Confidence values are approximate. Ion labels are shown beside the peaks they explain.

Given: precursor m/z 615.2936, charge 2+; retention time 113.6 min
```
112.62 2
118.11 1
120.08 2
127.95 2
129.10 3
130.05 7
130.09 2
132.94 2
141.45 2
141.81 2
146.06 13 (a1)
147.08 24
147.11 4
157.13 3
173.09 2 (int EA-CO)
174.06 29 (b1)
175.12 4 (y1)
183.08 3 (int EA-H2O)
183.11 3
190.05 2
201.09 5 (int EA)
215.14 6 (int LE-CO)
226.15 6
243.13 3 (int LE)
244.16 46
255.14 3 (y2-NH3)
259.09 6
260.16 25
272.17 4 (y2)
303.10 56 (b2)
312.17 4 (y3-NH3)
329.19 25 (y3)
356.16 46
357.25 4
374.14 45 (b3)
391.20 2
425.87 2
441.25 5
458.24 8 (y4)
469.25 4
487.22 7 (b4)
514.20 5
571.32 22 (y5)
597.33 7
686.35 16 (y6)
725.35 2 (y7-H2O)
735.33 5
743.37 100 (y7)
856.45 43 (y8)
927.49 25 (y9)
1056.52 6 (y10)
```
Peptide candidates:
  (+42.01)-MEALGDLEGPR	99%
Molecular formula: C51H84N14O19S | Calculated mass: 1228.5758 Da | Error: -2.6 ppm | Matched intensity: 66% | Bonds covered: 10 of 10 | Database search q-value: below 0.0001 | From protein: MFS-type transporter SLC18B1 (SLC18B1, Q6NT16) | Location: 1-11 | Organism: Homo sapiens | Neutral mass: 1228.573 Da | Order not fixed by the main ion series: none

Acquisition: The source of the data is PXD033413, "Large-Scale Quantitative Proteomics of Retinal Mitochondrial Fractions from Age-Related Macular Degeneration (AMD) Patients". The sample is from Homo sapiens. Sample details: material: retinal pigment epithelium, organelle-enriched fraction; clinical group: no AMD (Minnesota Grading System stage 1). Protease: trypsin. The instrument was Orbitrap Fusion Lumos.